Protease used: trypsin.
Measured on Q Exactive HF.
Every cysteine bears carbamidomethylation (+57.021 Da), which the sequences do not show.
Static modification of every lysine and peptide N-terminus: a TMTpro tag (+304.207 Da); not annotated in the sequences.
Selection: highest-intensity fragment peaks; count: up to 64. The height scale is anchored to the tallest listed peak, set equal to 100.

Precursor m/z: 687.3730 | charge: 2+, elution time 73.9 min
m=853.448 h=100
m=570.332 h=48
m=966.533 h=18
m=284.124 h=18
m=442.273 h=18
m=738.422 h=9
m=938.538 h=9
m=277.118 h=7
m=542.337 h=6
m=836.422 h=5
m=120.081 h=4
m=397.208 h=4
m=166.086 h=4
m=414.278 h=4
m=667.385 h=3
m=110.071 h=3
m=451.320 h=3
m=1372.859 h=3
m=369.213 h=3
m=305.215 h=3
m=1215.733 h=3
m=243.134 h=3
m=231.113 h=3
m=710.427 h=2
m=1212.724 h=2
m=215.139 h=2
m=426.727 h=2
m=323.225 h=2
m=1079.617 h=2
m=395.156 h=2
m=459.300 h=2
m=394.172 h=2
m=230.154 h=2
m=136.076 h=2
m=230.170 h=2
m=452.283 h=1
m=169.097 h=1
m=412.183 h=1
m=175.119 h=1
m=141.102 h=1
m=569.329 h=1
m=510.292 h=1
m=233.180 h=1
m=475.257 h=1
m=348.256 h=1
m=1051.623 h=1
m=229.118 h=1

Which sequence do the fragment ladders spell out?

Converting the precursor at m/z 687.3730 (2+) to neutral mass gives 1372.731 Da.

Stepping through the b ions from the N-terminus, beginning from a proton (1.007):
b1 442.273: +441.266 = H with the terminal +304.21
b2 570.332: +128.059 = Q
b3 667.385: +97.053 = P
b4 738.422: +71.037 = A
b5 853.448: +115.026 = D
b6 966.533: +113.085 = L/I
b7 1079.617: +113.084 = L/I
From the last b ion to the whole peptide (MH+ - H2O): 276.11 = a gap that may be E + F (this step gives no order)

Sequence with mass gaps: HQPADLL<gap 276.11>. I and L are not distinguished.

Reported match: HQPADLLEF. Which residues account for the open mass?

EF accounts for the 276.11 gap (calc. 276.111).
Calculated mass 1372.731 Da; observed 1372.731 Da.

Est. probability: 0.99
Assigned peaks:
- imm(H), 110.07
- imm(F), 120.08
- int. PA-CO, 141.10
- y1+, 166.09
- int. PA, 169.10
- int. LE-CO, 215.14
- int. DL, 229.12
- int. LE, 243.13
- y2-H2O+, 277.12
- int. PAD, 284.12
- cleaved tag, 305.22
- int. PADL, 397.21
- int. QPAD, 412.18
- a1+, 414.28
- b1+, 442.27
- b6-NH3++, 475.26
- int. PADLL, 510.29
- a2+, 542.34
- b2+, 570.33
- b3+, 667.39
- a4+, 710.43
- b4+, 738.42
- b5-NH3+, 836.42
- b5+, 853.45
- a6+, 938.54
- b6+, 966.53
- a7+, 1051.62
- b7+, 1079.62